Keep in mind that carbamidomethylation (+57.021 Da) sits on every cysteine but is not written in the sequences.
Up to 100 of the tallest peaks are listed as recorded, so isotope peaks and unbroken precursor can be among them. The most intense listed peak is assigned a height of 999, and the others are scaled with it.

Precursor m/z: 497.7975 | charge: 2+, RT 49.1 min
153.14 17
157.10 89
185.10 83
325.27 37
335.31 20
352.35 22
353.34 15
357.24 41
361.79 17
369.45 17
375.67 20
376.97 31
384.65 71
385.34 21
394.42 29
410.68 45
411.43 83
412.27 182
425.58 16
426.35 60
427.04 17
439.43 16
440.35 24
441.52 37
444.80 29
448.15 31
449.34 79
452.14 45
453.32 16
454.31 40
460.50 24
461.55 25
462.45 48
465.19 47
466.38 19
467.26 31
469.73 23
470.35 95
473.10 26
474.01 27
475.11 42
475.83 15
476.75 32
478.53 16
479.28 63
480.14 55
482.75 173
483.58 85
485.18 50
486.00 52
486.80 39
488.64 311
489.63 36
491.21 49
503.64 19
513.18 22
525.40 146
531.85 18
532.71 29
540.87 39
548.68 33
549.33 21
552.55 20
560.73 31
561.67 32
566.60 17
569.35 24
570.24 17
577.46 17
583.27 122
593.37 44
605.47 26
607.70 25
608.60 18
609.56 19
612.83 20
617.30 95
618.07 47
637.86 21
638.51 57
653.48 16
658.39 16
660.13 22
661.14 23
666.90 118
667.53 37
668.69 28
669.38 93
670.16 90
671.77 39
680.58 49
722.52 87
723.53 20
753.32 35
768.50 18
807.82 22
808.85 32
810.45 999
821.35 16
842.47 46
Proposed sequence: ALGDLISATK[Label:13C(6)]
Assignment confidence: confident, 99%
Mods: a heavy SILAC label on K10
Elemental formula: C37[13C]6H77N11O15
Error: +0.3 ppm
Matched intensity: 41%
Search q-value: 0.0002
Taxon: Mus musculus
Measured neutral mass: 993.580 Da
Order not shown by the fragments: A1-L2, G3-D4, A8-T9
Ion assignments:
  157.10 a2
  185.10 b2
  325.27 y3
  357.24 b4
  412.27 y4
  470.35 b5
  488.64 parent-H2O++
  525.40 y5
  583.27 b6
  638.51 y6
  810.45 y8
  842.47 b9

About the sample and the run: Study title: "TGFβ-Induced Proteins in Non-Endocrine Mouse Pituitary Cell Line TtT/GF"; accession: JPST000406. Biological source: Mus musculus. The protease here was trypsin. Data were collected on LTQ Orbitrap. Low-resolution MS/MS; allow 0.5 m/z on fragment masses.